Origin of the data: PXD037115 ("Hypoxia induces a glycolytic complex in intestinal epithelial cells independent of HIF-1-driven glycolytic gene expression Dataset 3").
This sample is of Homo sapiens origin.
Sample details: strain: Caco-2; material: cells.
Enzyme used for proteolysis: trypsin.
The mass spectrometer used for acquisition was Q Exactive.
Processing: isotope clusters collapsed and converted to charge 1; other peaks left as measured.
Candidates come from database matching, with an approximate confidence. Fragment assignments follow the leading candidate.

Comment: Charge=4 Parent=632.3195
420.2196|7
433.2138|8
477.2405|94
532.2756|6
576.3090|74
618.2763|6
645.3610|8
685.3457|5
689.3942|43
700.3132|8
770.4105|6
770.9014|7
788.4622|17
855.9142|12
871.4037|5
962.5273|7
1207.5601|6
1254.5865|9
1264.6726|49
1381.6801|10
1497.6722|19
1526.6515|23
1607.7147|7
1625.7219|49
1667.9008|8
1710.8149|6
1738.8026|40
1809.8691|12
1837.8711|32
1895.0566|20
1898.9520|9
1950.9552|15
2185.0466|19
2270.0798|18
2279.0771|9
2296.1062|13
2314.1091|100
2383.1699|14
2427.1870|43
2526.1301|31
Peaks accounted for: 420.2196 y4, 477.2405 y5, 576.3090 y6, 689.3942 y7, 788.4622 y8, 2185.0466 y20, 2314.1091 y21, 2427.1870 y22, 1625.7219 b14, 1738.8026 b15, 1837.8711 b16, 1950.9552 b17, 2296.1062 y21-H2O, 1607.7147 b14-H2O, 1710.8149 a15, 1809.8691 a16
Candidate sequences: {"VLEDSDLKKSDIDEIVLVGGSTR plus a calcium ion in place of two protons (+37.947 Da), site not determined": "40%", "none of these": "60%"}